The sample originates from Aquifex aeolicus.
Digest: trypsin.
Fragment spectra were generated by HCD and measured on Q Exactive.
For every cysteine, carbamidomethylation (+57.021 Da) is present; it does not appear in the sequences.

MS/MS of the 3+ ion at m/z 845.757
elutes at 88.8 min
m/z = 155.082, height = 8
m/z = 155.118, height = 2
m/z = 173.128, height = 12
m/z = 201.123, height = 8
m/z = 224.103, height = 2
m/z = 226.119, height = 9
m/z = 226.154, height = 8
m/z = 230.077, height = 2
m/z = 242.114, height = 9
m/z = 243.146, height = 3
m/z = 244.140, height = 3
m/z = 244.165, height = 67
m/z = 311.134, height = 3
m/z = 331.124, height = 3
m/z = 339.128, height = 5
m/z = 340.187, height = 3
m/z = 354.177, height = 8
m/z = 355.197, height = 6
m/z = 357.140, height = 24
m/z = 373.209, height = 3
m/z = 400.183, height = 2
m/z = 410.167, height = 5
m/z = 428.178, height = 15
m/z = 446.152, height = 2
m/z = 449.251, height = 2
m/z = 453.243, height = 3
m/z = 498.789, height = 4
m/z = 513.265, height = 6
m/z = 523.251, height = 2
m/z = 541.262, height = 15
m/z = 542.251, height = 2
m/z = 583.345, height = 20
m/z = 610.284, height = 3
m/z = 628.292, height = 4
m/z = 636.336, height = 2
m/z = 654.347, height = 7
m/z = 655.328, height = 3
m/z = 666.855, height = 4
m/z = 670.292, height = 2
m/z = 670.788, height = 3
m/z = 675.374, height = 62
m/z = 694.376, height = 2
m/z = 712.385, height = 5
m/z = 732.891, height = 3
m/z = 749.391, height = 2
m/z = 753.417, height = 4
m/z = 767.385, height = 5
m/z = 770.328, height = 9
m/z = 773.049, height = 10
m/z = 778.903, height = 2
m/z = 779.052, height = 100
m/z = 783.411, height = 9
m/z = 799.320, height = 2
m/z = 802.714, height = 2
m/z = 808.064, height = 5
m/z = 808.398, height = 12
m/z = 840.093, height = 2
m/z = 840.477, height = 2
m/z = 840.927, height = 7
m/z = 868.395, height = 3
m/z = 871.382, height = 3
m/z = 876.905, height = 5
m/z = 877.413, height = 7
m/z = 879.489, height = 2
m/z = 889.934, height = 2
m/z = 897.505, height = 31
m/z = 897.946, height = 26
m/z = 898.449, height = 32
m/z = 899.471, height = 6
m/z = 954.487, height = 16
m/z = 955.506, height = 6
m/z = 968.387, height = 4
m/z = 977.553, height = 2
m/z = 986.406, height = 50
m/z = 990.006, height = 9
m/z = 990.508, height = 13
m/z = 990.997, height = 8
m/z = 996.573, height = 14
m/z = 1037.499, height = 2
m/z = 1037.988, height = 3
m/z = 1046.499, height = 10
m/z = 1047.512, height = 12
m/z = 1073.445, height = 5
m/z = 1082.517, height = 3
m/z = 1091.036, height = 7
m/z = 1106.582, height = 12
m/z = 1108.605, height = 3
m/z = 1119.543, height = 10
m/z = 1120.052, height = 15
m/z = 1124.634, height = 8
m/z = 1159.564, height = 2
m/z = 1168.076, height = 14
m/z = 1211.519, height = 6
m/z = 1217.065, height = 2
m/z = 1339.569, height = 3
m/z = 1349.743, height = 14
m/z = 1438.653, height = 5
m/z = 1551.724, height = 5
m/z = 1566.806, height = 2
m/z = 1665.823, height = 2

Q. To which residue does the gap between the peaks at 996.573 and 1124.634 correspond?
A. A difference of 128.061 is observed; it matches glutamine (Q), residue mass 128.059.

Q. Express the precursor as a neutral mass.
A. Subtract 1.00728 from the m/z and multiply the result by 3: 2534.249 Da.

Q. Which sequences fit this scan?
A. LSPGSDAINDTDPQQVGKEPLEPK
Assignment confidence: almost certain

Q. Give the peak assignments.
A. int. PG (155.082) | a2 (173.128) | b2 (201.123) | int. SPG-H2O (224.103) | int. PQ (226.119) | y2-H2O (226.154) | int. ND (230.077) | int. SPG (242.114) | y2 (244.165) | int. NDT (331.124) | int. EPL (340.187) | int. PQQ (354.177) | b4 (355.197) | int. PGSD (357.140) | y3 (373.209) | int. PGSDA (428.178) | int. NDTD (446.152) | y8++ (449.251) | int. PQQV (453.243) | y9++ (498.789) | int. PGSDAI (541.262) | y5 (583.345) | b7-H2O (610.284) | b7 (628.292) | y12-NH3++ (666.855) | y12++ (675.374) | y6-H2O (694.376) | y6 (712.385) | y13++ (732.891) | y22+++ (779.052) | y14++ (783.411) | y23+++ (808.064) | y23+++ iso1 (808.398) | y7 (840.477) | y15++ (840.927) | y8-H2O (879.489) | y8 (897.505) | y16++ (897.946) | y16++ iso1 (898.449) | y17++ (954.487) | y18++ (990.006) | y18++ iso1 (990.508) | y9 (996.573) | y19++ (1047.512) | y20-NH3++ (1082.517) | y20++ (1091.036) | y21++ (1119.543) | y21++ iso1 (1120.052) | y10 (1124.634) | y22-NH3++ (1159.564) | y22++ (1168.076) | y12 (1349.743)